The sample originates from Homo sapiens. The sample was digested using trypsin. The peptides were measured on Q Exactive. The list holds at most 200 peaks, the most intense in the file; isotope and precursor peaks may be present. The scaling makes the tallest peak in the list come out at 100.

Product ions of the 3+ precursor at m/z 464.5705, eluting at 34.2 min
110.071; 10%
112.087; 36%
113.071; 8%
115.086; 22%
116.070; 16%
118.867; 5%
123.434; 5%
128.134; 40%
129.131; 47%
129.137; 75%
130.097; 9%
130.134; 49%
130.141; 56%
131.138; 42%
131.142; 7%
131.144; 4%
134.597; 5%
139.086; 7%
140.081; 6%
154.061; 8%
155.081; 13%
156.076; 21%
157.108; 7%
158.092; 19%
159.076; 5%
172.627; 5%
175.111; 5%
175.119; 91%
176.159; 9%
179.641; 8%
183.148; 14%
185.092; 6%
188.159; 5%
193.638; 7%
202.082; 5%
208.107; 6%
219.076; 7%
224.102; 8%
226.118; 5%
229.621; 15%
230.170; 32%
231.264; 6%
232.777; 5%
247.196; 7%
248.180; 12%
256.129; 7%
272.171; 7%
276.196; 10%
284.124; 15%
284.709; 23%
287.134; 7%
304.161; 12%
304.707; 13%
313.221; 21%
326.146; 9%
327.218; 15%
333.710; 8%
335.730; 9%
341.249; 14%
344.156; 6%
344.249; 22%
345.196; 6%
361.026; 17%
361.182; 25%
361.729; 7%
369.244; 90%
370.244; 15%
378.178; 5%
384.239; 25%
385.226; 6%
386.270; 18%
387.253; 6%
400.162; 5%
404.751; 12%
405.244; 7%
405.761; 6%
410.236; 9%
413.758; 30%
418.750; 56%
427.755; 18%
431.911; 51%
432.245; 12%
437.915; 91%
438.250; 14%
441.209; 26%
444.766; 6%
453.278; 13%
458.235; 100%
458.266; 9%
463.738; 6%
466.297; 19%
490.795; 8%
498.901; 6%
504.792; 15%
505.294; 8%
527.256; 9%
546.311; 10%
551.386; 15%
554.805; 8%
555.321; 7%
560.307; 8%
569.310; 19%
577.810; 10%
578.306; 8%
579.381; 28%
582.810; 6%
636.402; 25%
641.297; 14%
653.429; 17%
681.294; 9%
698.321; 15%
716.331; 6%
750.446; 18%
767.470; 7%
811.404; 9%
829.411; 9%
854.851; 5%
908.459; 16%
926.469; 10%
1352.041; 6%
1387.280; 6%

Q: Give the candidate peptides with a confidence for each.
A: [TMT6plex]-RPLGNS[Phospho]PGER, probability 99%

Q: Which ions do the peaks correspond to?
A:
immonium R-17	112.087
reporter ion	128.134
reporter ion	129.131
reporter ion	129.137
reporter ion	130.134
reporter ion	130.141
reporter ion	131.138
reporter ion	131.142
reporter ion	131.144
int. PG	155.081
y(1)-18	157.108
y(1)-17	158.092
y(1)	175.119
b(1)^2+	193.638
y(4)^2+	229.621
intact tag	230.170
int. PGE	284.124
y(2)-17	287.134
y(2)	304.161
b(4)^2+	327.218
y(3)-17	344.156
y(3)	361.182
b(5)^2+	384.239
b(1)	386.270
b(6)-98^2+	418.750
prec-98^3+	431.911
prec-98^3+ 13C	432.245
y(4)-17	441.209
y(4)	458.235
b(2)-17	466.297
y(5)-98	527.256
b(9)-98^2+	560.307
b(3)-17	579.381
b(4)-17	636.402
y(6)-98	641.297
b(4)	653.429
y(7)-98	698.321
b(5)-17	750.446
b(5)	767.470
y(8)-98	811.404
y(9)-98	908.459

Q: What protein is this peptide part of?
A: Zinc finger protein 3 (ZNF3, P17036), residues 138 to 147.

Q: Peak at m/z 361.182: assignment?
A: m/z 361.182 is assigned as y(3), that is, the last 3 residues (GER), charge 1+.